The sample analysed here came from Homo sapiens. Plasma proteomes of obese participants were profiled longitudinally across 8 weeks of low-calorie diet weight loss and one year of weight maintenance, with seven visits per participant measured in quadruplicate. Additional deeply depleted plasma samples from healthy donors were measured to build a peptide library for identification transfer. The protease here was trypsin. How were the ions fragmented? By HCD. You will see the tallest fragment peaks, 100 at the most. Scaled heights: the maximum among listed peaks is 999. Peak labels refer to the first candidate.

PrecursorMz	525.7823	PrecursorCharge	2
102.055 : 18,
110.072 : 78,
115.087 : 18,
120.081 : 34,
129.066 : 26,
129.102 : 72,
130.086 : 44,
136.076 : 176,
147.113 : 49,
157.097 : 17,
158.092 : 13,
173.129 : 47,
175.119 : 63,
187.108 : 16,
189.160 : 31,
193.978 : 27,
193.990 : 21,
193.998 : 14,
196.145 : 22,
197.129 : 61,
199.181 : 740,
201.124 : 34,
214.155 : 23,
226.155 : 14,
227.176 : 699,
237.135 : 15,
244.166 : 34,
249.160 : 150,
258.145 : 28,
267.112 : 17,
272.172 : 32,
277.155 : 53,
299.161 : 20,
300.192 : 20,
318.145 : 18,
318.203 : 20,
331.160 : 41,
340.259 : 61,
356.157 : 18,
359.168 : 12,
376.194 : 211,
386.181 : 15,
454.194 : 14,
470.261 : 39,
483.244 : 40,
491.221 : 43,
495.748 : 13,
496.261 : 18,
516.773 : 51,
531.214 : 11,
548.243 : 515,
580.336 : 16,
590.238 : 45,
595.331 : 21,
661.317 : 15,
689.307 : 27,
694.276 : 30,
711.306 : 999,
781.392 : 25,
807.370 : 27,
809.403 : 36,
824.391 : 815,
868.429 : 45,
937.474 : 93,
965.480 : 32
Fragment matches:
136.076 immonium Y
158.092 y1-NH3
175.119 y1
199.181 a2
227.176 b2
249.160 int IY-CO
277.155 int IY
340.259 b3
356.157 y6^2
359.168 y3-NH3
376.194 y3
491.221 y4
516.773 p-H2O^2
531.214 y5-NH3
548.243 y5
694.276 y6-NH3
711.306 y6
807.370 y7-NH3
824.391 y7
937.474 y8
Putative peptide: LLIYGN(deam)SNR (prob. 0.99)
Calculated mass: 1049.5506 Da; Precursor mass error: -0.5 ppm; Matched intensity: 78%; Cleavages seen: 7 of 8; Precursor neutral mass: 1049.550 Da